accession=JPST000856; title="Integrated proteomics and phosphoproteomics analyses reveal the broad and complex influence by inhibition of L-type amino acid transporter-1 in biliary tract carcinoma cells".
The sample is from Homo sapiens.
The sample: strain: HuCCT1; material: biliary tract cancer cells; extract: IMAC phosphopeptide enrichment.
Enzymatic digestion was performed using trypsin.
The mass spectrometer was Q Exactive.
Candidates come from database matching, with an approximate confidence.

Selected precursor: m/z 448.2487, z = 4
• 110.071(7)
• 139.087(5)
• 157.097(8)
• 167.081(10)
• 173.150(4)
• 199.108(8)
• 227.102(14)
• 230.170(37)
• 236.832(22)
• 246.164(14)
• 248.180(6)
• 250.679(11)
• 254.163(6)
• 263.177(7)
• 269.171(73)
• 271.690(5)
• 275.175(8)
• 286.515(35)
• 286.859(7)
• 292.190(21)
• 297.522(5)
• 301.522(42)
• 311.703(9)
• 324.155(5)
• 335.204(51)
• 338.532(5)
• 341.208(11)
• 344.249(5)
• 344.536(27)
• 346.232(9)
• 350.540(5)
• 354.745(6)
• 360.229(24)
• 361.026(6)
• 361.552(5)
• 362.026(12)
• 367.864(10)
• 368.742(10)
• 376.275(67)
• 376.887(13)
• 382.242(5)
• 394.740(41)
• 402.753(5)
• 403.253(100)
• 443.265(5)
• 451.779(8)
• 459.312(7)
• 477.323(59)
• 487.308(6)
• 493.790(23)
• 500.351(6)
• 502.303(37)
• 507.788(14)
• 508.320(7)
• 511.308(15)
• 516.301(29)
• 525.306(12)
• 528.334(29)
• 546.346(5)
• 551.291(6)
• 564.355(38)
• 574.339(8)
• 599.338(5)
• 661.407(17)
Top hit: (+229.16)-RRPPS(+79.97)PEPSTK(+229.16) [secure]
Elemental formula: C69[13C]8H131N20[15N]2O24P; Calculated monoisotopic mass: 1788.9653 Da; Precursor mass error: +0.2 ppm; Share of listed intensity explained: 40%; Bond coverage: 6 of 10; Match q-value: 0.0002; From protein: Spectrin beta chain, non-erythrocytic 1 (SPTBN1, Q01082); Location: 2098-2108; Order not shown by the fragments: R1-R2, S5-E7
Assignments: 376.275 y1; 477.323 y2; 564.355 y3; 661.407 y4; 271.690 b2^2; 368.742 b4^2; 246.164 b4^3; 459.312 y2-H2O; 546.346 y3-H2O; 263.177 b2-NH3^2; 311.703 b3-NH3^2; 360.229 b4-NH3^2; 403.253 b5-H3PO4^2; 451.779 b6-H3PO4^2; 516.301 b7-H3PO4^2; 324.155 int(PEP); 230.170 intact tag